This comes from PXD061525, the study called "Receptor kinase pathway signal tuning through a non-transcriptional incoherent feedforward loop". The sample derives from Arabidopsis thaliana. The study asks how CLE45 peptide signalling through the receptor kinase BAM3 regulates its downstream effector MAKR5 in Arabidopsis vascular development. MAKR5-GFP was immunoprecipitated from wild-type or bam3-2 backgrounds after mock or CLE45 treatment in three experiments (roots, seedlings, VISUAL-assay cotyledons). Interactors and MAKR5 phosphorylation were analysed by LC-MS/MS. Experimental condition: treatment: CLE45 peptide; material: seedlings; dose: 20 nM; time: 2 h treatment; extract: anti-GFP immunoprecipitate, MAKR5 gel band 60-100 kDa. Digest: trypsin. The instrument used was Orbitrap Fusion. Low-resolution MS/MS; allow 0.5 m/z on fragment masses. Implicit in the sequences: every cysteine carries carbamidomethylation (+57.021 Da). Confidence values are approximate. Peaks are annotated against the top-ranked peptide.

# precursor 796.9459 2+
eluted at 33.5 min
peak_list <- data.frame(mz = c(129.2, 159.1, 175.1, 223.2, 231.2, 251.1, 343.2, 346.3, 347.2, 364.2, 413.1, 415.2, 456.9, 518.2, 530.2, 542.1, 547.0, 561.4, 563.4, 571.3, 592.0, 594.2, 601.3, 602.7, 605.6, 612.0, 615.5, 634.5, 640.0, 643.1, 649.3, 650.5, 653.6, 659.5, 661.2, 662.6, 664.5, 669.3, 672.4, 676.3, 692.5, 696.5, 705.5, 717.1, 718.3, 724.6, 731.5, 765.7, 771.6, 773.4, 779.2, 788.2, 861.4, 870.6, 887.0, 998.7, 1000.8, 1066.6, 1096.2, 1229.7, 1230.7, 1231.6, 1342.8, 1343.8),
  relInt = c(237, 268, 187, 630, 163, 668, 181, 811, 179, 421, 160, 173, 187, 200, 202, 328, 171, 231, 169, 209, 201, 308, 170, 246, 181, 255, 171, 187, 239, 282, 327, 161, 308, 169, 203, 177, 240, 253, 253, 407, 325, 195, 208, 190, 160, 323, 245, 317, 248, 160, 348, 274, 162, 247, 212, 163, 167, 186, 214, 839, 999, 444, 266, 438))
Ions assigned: 175.1 (y1 +R), 530.2 (y4 +PEE), 643.1 (y5 +L), 771.6 (y6 +K), 1229.7 (y10), 615.5 (y10++), 1342.8 (y11 +I), 251.1 (b2 +HI), 364.2 (b3 +I), 415.2 (y3-H2O), 346.3 (b3-H2O), 223.2 (a2), 788.2 (precursor-H2O++)
Possible identities:
1. HIIPVFDKLPEER: almost certain
Molecular formula: C74H117N19O20 | Monoisotopic mass: 1591.8722 Da | Precursor error: +3.1 ppm | Share of listed intensity explained: 29% | Bonds covered: 6 of 12 | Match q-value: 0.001 | Order taken from the database: H1-I2, P4-D7, P10-E12